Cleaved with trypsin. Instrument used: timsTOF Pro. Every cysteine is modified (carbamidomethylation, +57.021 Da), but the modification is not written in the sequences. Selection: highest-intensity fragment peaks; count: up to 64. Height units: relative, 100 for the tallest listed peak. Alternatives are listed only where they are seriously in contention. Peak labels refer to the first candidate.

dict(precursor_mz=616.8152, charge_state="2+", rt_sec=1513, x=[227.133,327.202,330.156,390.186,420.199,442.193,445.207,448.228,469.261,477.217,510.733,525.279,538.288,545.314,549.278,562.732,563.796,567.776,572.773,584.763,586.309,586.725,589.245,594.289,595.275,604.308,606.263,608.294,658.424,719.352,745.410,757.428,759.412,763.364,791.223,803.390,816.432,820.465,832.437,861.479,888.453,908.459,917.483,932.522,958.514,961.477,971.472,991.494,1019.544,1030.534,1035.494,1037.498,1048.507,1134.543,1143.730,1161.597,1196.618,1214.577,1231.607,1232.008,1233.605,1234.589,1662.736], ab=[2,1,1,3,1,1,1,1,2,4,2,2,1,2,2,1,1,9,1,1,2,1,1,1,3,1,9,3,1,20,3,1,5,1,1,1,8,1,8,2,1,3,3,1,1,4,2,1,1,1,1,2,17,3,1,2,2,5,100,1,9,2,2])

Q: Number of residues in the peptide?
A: The peptide has 11 residues.

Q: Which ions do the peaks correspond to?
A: 589.245 = y5-NH3; 606.263 = y5; 719.352 = y6; 832.437 = y7; 961.477 = y8; 1048.507 = y9; 1161.597 = y10

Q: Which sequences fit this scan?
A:
1) ALSELLESDQK | confident, 99%

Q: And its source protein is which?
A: eRF1/Pelota-like N-terminal domain-containing protein (PDIGIT_LOCUS6373, A0A9W4XLW6), residues 137 to 147.

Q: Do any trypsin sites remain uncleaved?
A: None were missed.

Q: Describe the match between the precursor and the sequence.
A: Referenced to the computed m/z of 616.8221, the error is -11.1 ppm.

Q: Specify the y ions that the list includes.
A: y5, y6, y7, y8, y9 and y10.